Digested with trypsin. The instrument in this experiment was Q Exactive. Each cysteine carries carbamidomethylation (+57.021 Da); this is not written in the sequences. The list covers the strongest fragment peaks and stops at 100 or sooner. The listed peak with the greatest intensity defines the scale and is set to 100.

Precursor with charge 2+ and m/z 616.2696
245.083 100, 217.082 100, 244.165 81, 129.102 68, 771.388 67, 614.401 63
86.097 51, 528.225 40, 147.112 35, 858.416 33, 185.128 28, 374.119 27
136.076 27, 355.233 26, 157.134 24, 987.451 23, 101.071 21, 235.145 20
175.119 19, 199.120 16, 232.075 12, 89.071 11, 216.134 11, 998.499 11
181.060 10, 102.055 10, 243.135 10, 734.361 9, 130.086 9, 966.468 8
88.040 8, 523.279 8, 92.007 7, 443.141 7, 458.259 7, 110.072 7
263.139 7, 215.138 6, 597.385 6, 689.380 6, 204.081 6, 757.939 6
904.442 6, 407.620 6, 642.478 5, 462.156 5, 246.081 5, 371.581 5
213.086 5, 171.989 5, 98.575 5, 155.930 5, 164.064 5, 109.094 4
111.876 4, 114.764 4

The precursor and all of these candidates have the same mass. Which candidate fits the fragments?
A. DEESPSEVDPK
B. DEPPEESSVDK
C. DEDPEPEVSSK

Answer: A, DEESPSEVDPK.

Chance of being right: 99%
What each peak is:
a1	88.04
imm. E	102.06
y1-H2O	129.10
y1-NH3	130.09
y1	147.11
a2	217.08
y2	244.17
b3	374.12
b4-H2O	443.14
y4	458.26
int PSEVD	528.23
y7	771.39
y8	858.42
y9	987.45